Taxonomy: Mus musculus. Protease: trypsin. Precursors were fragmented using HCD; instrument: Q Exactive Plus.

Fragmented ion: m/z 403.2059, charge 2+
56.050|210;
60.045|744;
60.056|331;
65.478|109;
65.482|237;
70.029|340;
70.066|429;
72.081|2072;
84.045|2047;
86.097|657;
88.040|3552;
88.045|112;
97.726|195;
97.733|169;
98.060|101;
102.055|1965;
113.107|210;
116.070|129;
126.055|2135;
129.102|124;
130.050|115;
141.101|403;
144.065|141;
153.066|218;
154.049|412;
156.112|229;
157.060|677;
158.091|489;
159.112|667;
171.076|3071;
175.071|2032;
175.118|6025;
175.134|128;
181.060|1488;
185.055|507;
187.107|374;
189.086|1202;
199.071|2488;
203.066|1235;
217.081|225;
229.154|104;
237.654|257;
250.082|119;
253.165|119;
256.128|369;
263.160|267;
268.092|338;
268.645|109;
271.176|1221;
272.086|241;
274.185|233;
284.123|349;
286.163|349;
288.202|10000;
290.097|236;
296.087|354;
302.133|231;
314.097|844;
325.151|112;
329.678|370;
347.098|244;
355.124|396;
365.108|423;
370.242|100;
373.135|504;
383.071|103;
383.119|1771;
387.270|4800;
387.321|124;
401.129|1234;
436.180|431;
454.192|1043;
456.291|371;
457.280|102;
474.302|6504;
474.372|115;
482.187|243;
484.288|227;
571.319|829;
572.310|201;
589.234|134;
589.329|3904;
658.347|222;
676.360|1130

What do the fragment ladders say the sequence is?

Given a precursor m/z of 403.2059 and a charge of 2+, the neutral mass equals 804.397 Da.

y ladder, starting at 19.018 for water plus a proton, read from the C-terminus:
y1 175.118: +156.100 = R
y2 288.202: +113.084 = L/I
y3 387.270: +99.068 = V
y4 474.302: +87.032 = S
y5 589.329: +115.027 = D
y6 676.360: +87.031 = S
The last y ion falls 129.04 short of MH+, which corresponds to E

The matched peptide is ESDSVLR, calculated mass 804.398 Da. The mass differences alone cannot distinguish L from I.

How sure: 0.99
Identified fragments: {"Imm-S": 60.045, "Imm-V": 72.081, "Imm-E-H2O": 84.045, "Imm-L/I": 86.097, "Imm-D": 88.040, "a1": 102.055, "y1-NH3": 158.091, "internal SV-CO": 159.112, "internal SD-CO": 175.071, "y1": 175.118, "internal SD-H2O": 185.055, "internal SV": 187.107, "a2": 189.086, "b2-H2O": 199.071, "internal SD": 203.066, "b2": 217.081, "y4^2": 237.654, "y2-NH3": 271.176, "internal SDS-H2O": 272.086, "internal DSV-H2O": 284.123, "y5-H2O^2": 286.163, "y2": 288.202, "internal SDS": 290.097, "internal DSV": 302.133, "b3-H2O": 314.097, "y6-H2O^2": 329.678, "y3-NH3": 370.242, "y3": 387.270, "b4-H2O": 401.129, "y4-H2O": 456.291, "y4-NH3": 457.280, "y4": 474.302, "y5-H2O": 571.319, "y5": 589.329, "y6-H2O": 658.347, "y6": 676.360}